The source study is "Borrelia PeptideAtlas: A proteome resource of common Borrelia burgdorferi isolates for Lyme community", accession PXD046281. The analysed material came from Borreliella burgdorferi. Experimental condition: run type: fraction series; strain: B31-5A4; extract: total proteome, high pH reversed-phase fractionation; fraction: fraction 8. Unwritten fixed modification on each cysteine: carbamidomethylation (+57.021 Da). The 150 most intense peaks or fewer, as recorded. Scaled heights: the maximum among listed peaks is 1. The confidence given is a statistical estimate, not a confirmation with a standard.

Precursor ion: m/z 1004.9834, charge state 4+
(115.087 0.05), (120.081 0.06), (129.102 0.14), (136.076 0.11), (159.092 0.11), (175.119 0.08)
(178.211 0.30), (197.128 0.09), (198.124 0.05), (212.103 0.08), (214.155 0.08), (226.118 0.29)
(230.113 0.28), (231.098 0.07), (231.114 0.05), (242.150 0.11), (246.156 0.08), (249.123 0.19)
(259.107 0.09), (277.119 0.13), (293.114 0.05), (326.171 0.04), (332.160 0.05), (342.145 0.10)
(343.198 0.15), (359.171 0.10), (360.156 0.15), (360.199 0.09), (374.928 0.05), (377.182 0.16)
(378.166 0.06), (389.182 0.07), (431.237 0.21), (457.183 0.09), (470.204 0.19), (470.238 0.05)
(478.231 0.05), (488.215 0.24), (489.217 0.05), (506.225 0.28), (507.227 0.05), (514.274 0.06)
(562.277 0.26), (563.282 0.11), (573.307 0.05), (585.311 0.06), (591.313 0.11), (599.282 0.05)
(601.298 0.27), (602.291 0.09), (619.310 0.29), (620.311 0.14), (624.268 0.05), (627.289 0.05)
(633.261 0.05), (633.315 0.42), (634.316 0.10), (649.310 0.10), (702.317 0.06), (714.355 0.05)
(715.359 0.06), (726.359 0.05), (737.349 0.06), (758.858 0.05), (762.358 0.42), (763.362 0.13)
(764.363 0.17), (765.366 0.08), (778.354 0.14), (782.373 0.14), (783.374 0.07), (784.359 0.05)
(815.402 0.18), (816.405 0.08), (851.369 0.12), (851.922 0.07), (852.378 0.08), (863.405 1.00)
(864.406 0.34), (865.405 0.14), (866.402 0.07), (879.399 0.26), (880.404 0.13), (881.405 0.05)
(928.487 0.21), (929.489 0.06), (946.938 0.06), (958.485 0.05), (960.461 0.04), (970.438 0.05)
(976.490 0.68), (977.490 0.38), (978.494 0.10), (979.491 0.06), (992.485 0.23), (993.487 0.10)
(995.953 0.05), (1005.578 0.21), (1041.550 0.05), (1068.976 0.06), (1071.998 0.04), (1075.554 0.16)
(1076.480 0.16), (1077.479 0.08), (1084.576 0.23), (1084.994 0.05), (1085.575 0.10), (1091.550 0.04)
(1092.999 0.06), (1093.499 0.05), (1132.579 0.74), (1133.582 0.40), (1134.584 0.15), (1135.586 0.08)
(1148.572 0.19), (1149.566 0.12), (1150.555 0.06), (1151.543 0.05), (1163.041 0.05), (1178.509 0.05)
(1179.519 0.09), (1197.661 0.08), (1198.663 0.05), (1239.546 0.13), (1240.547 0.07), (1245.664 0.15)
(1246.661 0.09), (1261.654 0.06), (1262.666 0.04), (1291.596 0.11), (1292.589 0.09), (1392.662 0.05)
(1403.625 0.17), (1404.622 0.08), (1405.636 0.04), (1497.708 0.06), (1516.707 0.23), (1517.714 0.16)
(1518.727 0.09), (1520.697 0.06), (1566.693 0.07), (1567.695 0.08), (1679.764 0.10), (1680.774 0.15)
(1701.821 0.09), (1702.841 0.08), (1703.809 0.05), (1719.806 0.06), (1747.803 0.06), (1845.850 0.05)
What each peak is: 175.119 y1, 246.156 y2, 360.199 y3, 431.237 y4, 562.277 y5, 633.315 y6, 762.358 y7, 863.405 y8, 976.490 y9, 1075.554 y10, 1132.579 y11, 1245.664 y12, 277.119 b2, 378.166 b3, 506.225 b4, 619.310 b5, 782.373 b6, 1092.999 b18++, 958.485 y9-H2O, 851.922 y16-NH3++, 259.107 b2-H2O, 360.156 b3-H2O, 488.215 b4-H2O, 601.298 b5-H2O, 764.363 b6-H2O, 249.123 a2, 478.231 a4, 591.313 a5, 198.124 int. PQ-CO, 212.103 int. TQ-H2O, 214.155 int. QI-CO, 226.118 int. PQ, 230.113 int. TQ, 231.098 int. TE, 242.150 int. QI, 343.198 int. TQI, 359.171 int. FTQ-H2O, 377.182 int. FTQ, 389.182 int. YPQ, 470.238 int. PSWV, 599.282 int. PSWVE, 120.081 Imm-F, 136.076 Imm-Y, 159.092 Imm-W, 231.114 int. TQ 13C, 489.217 b4-H2O 13C, 507.227 b4 13C, 563.282 y5 13C, 620.311 b5 13C, 634.316 y6 13C, 763.362 y7 13C, 765.366 b6-H2O 13C, 783.374 b6 13C, 864.406 y8 13C, 865.405 y8 13C2, 866.402 y8 13C3, 977.490 y9 13C, 978.494 y9 13C2, 979.491 y9 13C3, 1093.499 b18++ 13C, 1133.582 y11 13C, 1134.584 y11 13C2, 1135.586 y11 13C3, 1246.661 y12 13C
Matches: {"EFTQIYPQPSWVEHDPTEIW(ox)GSQLGVITEAMANAR": "70%", "EFTQIYPQPSW(ox)VEHDPTEIWGSQLGVITEAMANAR": "25%"}
Too few site-determining ions to place the modification firmly.
Observed mass: 4015.904 Da